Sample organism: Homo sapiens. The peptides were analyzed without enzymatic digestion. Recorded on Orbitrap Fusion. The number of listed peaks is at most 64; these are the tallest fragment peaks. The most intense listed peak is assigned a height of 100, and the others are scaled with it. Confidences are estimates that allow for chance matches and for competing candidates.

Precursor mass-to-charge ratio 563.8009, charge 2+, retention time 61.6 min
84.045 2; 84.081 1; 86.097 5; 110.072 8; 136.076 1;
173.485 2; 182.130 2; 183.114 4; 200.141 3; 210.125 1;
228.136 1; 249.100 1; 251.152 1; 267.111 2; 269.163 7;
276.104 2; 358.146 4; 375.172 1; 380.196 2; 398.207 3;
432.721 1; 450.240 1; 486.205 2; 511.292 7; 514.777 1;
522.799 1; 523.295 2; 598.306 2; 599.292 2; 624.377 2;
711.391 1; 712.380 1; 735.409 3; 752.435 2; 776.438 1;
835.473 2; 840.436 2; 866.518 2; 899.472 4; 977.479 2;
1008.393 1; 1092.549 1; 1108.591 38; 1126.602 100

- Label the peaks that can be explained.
  - y2 +HL, 269.163
- y3 +E, 398.207
- y4 +I, 511.292
- y5 +I, 624.377
- y6 +Q, 752.435
- y7 +M(+15.99), 899.472
- y7++, 450.240
- b2 +QV, 228.136
- b3 +M(+15.99), 375.172
- y2-H2O, 251.152
- y3-H2O, 380.196
- y6-NH3, 735.409
- y7-CH4SO, 835.473
- b2-H2O, 210.125
- b3-NH3, 358.146
- b4-NH3, 486.205
- b5-H2O, 598.306
- b5-NH3, 599.292
- b6-H2O, 711.391
- b6-NH3, 712.380
- b7-H2O, 840.436
- a2, 200.141
- p, 1126.602
- E-H2O immonium, 84.045
- L/I immonium, 86.097
- H immonium, 110.072

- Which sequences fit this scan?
  #1 QVM(+15.99)QIIEHL (confidence 99%)

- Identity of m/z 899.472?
  Peak at m/z 899.472, assigned y7: the last 7 residues (MQIIEHL), charge 1+.